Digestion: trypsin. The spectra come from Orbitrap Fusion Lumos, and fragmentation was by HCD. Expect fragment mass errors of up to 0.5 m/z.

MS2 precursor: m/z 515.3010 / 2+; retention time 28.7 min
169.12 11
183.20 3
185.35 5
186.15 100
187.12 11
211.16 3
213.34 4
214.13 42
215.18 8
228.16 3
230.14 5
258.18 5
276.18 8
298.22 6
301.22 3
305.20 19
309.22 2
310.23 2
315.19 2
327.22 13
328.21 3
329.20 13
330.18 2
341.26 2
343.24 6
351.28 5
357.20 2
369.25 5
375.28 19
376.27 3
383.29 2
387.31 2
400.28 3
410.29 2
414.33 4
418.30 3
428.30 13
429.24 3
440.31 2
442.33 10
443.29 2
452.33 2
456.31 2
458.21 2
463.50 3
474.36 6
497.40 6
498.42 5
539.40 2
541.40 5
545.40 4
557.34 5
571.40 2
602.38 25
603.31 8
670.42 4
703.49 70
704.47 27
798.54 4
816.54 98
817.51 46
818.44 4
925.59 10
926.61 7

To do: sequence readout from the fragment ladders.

The neutral mass calculated from the precursor m/z 515.3010 and charge 2+ is 1028.587 Da.

The y ladder begins at 19.018 (water plus a proton) and is read from the C-terminus:
y2 276.18: +257.16 = a gap consistent with A + W, or E + K/Q, or R + T
y3 375.28: +99.10 = V
y4 474.36: +99.08 = V
y5 545.40: +71.04 = A
y6 602.38: +56.98 = G
y7 703.49: +101.11 = T
y8 816.54: +113.05 = L/I
What is left from the last y ion to MH+: 213.05 = a gap consistent with G + R, or N + V

For the b series, read from the N-terminus and start from a proton (1.007):
b2 214.13: +213.12 = a gap consistent with G + R, or N + V
b3 327.22: +113.09 = L/I
b4 428.30: +101.08 = T

So far the sequence reads [213.12 Da]LTGAVV[257.16 Da], with masses in place of the unread parts. L is written for L/I.

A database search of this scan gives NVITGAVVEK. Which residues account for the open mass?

- NV: calculated 213.111, observed 213.12
- EK: calculated 257.138, observed 257.16
Whole peptide: calculated 1028.587 Da, measured 1028.587.

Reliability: very high
Assigned peaks:
276.18: y2
375.28: y3
474.36: y4
545.40: y5
602.38: y6
703.49: y7
816.54: y8
214.13: b2
327.22: b3
428.30: b4
258.18: y2-18
357.20: y3-18
456.31: y4-18
798.54: y8-18
309.22: b3-18
410.29: b4-18
539.40: b6-17
186.15: a2
400.28: a4
376.27: y3 iso1
429.24: b4 iso1
603.31: y6 iso1
704.47: y7 iso1
817.51: y8 iso1